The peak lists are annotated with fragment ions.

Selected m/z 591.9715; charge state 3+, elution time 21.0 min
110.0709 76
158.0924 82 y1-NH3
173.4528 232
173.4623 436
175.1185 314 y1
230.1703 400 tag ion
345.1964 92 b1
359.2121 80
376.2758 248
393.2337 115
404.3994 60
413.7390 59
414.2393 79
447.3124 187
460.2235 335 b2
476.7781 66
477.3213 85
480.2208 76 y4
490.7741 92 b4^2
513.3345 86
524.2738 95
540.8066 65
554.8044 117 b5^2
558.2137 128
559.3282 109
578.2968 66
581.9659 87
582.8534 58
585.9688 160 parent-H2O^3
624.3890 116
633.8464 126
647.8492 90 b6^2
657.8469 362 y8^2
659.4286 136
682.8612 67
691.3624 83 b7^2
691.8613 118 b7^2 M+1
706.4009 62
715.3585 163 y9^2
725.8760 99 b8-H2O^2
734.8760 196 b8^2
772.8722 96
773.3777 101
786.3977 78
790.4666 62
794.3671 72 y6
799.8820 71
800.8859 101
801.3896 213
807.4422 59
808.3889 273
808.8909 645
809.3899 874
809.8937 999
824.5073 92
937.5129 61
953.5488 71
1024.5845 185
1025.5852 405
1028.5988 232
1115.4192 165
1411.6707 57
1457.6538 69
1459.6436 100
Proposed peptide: [+229.1629]-DDYK[+229.1629]QWSSMR
Assignment confidence: confident, 99%
PTMs: a TMT 6/10/11-plex tag on the N-terminus and a TMT 6/10/11-plex tag on K4; Chemical formula: C72[13C]8H122N18[15N]2O23S; Error: +0.3 ppm; Explained intensity: 26%; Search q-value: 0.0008; Measured neutral mass: 1772.893 Da; Order not fixed by the main ion series: Y3-K4

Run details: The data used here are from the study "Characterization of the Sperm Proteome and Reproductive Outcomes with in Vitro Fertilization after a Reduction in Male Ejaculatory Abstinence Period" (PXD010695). In terms of species, the sample is from Homo sapiens. Experimental condition: material: sperm from semen; clinical group: normal. Proteins were proteolysed with trypsin. The spectra come from Orbitrap Fusion, and fragmentation was by HCD.